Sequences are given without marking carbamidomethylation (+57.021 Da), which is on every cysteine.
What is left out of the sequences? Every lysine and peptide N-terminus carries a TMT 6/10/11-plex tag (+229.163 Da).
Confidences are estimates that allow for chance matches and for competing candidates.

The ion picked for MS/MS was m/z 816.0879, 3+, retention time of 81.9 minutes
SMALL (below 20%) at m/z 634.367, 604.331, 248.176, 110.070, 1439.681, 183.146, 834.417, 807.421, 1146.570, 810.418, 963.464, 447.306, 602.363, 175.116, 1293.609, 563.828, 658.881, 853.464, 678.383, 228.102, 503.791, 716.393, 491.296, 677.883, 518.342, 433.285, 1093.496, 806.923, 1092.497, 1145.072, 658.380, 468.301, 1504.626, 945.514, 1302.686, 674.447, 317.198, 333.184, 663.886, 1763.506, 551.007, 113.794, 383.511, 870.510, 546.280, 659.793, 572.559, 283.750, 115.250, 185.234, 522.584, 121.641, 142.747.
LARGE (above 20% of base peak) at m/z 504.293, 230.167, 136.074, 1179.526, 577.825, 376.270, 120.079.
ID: SKAFDFLSEETEASLASR (prob. 99%)
PTMs: only the fixed ones
Calculated mass: 2445.2793 Da
Precursor error: -15.3 ppm
Share of listed intensity explained: 52%
Cleavages seen: 11 of 17
Source protein: C-Jun-amino-terminal kinase-interacting protein 4 (Spag9, Q58A65)
Order taken from the database: A3-D5, T11-E12, A13-L15, A16-S17
Peaks accounted for:
- 120.079: F immonium
- 175.116: y1+
- 230.167: tag ion
- 317.198: b1+
- 333.184: y3+
- 504.293: b5++
- 577.825: b6++
- 604.331: y6+
- 634.367: b7++
- 674.447: b2+
- 677.883: b8++
- 678.383: b8++ M+1
- 806.923: b10++
- 807.421: b10++ M+1
- 810.418: precursor-NH3+++
- 834.417: y8+
- 963.464: y9+
- 1092.497: y10+
- 1093.496: y10+ M+1
- 1179.526: y11+
- 1439.681: y13+

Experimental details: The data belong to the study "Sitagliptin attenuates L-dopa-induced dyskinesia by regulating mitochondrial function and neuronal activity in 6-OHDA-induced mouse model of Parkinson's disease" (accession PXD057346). The origin of the sample is Mus musculus. Sample conditions: run type: fraction series; material: striatum; mixed conditions: vehicle + L-dopa and sitagliptin + L-dopa; fraction: fraction 01. Proteolytic enzyme: trypsin. Acquired on Orbitrap Exploris 240 with HCD.